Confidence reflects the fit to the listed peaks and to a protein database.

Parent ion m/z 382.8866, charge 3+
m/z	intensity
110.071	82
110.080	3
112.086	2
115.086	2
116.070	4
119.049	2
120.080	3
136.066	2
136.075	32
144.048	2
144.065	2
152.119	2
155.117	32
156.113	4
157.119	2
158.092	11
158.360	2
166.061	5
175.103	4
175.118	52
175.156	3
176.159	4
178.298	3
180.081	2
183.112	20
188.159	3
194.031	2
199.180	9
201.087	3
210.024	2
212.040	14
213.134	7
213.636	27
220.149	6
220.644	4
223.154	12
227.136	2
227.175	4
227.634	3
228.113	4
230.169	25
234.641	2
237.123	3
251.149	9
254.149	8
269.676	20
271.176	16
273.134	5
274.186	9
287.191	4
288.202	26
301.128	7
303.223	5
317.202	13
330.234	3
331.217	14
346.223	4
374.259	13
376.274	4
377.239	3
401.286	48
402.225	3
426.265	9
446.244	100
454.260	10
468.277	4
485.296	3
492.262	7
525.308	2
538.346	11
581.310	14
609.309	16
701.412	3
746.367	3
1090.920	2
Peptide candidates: {"[TMT6plex]-TDYHILR": "firm, 98%"}
Molecular formula: C49[13C]4H84N13[15N]O14 | Cleavages seen: 6 of 6 | Precursor neutral mass: 1145.638 Da | Residues whose order the peaks leave open: none
Identified fragments: 446.244 b2, 110.071 imm(H), 175.118 y1, 401.286 y3, 136.075 imm(Y), 288.202 y2, 230.169 intact tag, 269.676 y4 2+, 271.176 y2-NH3, 609.309 b3, 331.217 b1, 581.310 a3, 223.154 int(HI-CO), 538.346 y4, 158.092 y1-NH3, 251.149 int(HI), 199.180 int(IL-CO), 301.128 int(YH), 303.223 a1, 273.134 int(YH-CO), 227.175 int(IL), 746.367 b4, 701.412 y5, 112.086 imm(R-NH3)

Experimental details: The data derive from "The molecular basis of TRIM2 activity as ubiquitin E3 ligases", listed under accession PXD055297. The study's record names Homo sapiens and Mus musculus. Recorded for this sample: method: TMT isobaric labelling, high pH reversed-phase fractionation, nanoLC-MS/MS DDA; fraction: fraction 10. The peptides result from digestion with trypsin. The fragmentation method was HCD.